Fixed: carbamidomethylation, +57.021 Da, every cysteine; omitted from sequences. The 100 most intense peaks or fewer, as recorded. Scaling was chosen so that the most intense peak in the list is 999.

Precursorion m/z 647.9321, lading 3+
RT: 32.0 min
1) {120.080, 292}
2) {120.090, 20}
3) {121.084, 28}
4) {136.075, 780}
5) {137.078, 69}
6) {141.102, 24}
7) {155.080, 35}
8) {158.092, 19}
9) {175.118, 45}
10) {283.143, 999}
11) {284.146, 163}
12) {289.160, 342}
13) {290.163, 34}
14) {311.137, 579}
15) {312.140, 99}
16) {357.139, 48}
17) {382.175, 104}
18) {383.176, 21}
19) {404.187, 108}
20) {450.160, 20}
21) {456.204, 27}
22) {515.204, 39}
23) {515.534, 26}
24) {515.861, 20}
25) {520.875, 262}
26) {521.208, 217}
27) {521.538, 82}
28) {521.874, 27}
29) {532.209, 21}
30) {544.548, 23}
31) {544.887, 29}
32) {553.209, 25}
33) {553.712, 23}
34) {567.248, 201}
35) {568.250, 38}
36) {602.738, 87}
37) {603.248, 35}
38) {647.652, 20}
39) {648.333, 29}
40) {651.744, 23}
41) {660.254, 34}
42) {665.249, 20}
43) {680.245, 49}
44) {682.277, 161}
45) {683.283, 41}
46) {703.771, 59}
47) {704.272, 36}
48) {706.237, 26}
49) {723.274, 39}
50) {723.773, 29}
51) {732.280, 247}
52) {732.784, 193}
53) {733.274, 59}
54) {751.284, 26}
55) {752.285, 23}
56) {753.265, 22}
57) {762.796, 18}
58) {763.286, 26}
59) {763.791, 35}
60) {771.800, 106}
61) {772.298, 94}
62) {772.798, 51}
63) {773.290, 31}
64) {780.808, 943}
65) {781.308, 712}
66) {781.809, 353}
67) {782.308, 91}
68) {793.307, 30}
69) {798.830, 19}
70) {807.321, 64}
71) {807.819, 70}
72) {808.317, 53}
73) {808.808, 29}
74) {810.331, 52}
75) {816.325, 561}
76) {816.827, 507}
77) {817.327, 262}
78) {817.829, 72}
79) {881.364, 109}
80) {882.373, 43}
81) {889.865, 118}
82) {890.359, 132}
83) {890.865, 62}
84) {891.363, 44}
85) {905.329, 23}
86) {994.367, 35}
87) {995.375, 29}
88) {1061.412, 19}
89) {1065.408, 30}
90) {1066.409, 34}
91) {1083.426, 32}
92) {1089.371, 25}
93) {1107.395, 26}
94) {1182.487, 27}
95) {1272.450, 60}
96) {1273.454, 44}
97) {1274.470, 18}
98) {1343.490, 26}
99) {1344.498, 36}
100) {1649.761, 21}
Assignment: YFAPGSDVSDAQDYDGGR, carrying a sodium ion in place of a proton (+21.982 Da) at an undetermined site
Match probability: 90%
Competing matches: none in contention
Protein's organism: Caenorhabditis elegans
Fragment annotation:
120.080,immonium F
121.084,immonium F+i
136.075,immonium Y
137.078,immonium Y+i
155.080,PG internal
158.092,y1-NH3
175.118,y1
283.143,a2
284.146,a2+i
289.160,y3
290.163,y3+i
311.137,b2
312.140,b2+i
382.175,b3
383.176,b3+i
404.187,y4
520.875,y15^3
521.208,y15^3+i
521.538,y15^3+2i
521.874,y15^3+3i
567.248,y5
568.250,y5+i
651.744,y12-NH3^2
660.254,y12^2
665.249,y6-NH3
682.277,y6
683.283,y6+i
703.771,y13^2
704.272,y13^2+i
723.274,y14-H2O^2
723.773,y14-H2O^2+i
732.280,y14^2
732.784,y14^2+i
771.800,y15-H2O^2
772.298,y15-H2O^2+i
772.798,y15-H2O^2+2i
780.808,y15^2
781.308,y15^2+i
781.809,y15^2+2i
782.308,y15^2+3i
793.307,y7-NH3
807.321,y16-H2O^2
807.819,y16-NH3^2
808.317,y16-NH3^2+i
810.331,y7
816.325,y16^2
816.827,y16^2+i
817.327,y16^2+2i
817.829,y16^2+3i
881.364,y8
882.373,y8+i
889.865,y17^2
1061.412,b10
1065.408,y10-H2O
1066.409,y10-NH3
1083.426,y10
1182.487,y11

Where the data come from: The origin of the sample is Caenorhabditis elegans. The sample: material: embryos; treatment: heat stress (26 °C); extract: GFP-Trap immunoprecipitation. Enzyme: trypsin. Acquisition details: instrument Orbitrap Exploris 480, fragmentation HCD.